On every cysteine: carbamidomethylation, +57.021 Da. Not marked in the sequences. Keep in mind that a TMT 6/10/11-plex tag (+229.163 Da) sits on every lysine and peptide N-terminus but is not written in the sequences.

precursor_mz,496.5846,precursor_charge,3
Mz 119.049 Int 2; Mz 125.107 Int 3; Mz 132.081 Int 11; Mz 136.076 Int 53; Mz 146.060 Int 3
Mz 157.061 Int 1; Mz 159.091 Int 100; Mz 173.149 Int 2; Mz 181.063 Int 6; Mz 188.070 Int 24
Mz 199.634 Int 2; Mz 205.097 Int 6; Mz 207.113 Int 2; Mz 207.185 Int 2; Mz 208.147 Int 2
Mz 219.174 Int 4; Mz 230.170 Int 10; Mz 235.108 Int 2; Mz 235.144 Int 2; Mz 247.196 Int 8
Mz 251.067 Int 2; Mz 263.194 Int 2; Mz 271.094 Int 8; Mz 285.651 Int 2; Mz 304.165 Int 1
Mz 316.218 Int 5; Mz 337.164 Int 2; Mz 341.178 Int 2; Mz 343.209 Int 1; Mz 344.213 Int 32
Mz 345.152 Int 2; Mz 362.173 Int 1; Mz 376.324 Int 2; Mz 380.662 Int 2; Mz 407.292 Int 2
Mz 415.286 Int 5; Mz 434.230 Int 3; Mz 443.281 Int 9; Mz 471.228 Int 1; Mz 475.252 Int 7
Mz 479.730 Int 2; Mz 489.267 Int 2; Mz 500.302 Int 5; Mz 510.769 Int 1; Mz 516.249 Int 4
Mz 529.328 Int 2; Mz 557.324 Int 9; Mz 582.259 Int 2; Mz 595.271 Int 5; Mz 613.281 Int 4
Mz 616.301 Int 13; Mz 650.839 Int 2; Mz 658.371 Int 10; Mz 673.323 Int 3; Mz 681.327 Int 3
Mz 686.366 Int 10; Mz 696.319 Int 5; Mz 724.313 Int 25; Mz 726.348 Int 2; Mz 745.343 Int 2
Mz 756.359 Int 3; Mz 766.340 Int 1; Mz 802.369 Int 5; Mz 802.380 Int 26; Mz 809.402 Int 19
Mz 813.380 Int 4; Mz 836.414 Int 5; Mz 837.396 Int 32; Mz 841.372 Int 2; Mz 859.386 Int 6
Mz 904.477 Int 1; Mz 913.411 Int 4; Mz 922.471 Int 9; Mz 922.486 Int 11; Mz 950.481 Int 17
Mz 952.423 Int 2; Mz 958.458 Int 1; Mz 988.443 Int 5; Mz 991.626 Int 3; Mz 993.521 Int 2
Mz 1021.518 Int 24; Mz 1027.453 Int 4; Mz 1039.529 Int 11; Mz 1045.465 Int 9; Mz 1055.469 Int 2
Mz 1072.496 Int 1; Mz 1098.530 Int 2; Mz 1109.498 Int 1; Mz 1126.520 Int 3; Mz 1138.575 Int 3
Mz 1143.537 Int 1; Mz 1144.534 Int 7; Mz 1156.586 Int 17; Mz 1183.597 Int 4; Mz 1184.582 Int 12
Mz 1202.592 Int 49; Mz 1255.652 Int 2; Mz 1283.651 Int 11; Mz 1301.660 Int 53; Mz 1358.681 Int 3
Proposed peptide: NVGGEIIAYVW and a calcium ion in place of two protons (+37.947 Da), position not fixed by the fragments (probable, 90%)
Taxon: Staphylococcus aureus; Observed mass: 1486.732 Da
Peak annotations: 205.10 (y1); 304.17 (y2); 988.44 (y8); 1045.47 (y9); 1144.53 (y10); 344.21 (b1); 443.28 (b2); 500.30 (b3); 557.32 (b4); 724.31 (b5); 837.40 (b6); 950.48 (b7); 1021.52 (b8); 1184.58 (b9); 1283.65 (b10); 913.41 (y7-H2O); 1027.45 (y9-H2O); 1126.52 (y10-H2O); 316.22 (a1); 415.29 (a2); 529.33 (a4); 696.32 (a5); 809.40 (a6); 922.49 (a7); 993.52 (a8); 1156.59 (a9); 1255.65 (a10); 207.11 (internal AY-CO); 235.11 (internal AY); 136.08 (imm(Y)); 159.09 (imm(W)); 230.17 (whole tag)

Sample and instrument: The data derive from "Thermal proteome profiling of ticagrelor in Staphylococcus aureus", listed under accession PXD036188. The sample was prepared from Staphylococcus aureus. Experimental condition: tmt mix: ticagrelor doses and temperatures (2D thermal proteome profiling). Proteins were subjected to digestion with trypsin. Instrument: Q Exactive.